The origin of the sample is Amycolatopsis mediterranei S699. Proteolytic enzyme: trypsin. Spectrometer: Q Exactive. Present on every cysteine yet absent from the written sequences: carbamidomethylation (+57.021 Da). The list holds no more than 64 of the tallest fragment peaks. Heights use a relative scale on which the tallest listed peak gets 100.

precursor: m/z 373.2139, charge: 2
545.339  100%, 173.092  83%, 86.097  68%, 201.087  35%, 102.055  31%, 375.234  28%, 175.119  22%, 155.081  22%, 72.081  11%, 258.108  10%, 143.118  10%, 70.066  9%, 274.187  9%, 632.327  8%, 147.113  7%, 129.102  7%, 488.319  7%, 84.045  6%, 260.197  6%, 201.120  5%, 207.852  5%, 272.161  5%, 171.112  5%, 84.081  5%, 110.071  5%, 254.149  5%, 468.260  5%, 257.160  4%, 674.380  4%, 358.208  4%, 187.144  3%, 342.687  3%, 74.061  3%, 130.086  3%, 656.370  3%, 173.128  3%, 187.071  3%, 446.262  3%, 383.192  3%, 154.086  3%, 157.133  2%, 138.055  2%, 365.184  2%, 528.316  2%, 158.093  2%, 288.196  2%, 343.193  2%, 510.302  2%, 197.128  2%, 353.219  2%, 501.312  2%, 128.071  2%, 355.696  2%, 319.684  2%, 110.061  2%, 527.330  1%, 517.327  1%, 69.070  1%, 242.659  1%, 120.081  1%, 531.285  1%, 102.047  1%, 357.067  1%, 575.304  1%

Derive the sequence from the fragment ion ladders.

Given a precursor m/z of 373.2139 and a charge of 2+, the neutral mass equals 744.413 Da.

We read the y series from the C-terminus, starting from water plus a proton (19.018):
y1 175.119: +156.101 = R
y2 274.187: +99.068 = V
y3 375.234: +101.047 = T
y4 488.319: +113.085 = L/I
y5 545.339: +57.020 = G
y6 674.380: +129.041 = E
Subtracting the last y ion from MH+: 71.04 = A

b ladder, read from the N-terminal end, beginning with a proton (1.007):
b2 201.087: +200.080 = a mass that would fit A + E
b3 258.108: +57.021 = G

The spectrum is assigned to AEGLTVR, calculated mass 744.413 Da. The mass differences alone cannot distinguish L from I.

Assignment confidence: 99%
Ion assignments: 72.081 = imm. V | 74.061 = imm. T | 84.045 = imm. E-H2O | 86.097 = imm. L/I | 102.055 = imm. E | 143.118 = internal-GL-CO | 158.093 = y1-NH3 | 171.112 = internal-GL | 173.092 = a2 | 175.119 = y1 | 187.071 = internal-EG | 201.087 = b2 | 254.149 = internal-GLT-H2O | 257.160 = y2-NH3 | 258.108 = b3 | 272.161 = internal-GLT | 274.187 = y2 | 358.208 = y3-NH3 | 375.234 = y3 | 488.319 = y4 | 527.330 = y5-H2O | 528.316 = y5-NH3 | 545.339 = y5 | 656.370 = y6-H2O | 674.380 = y6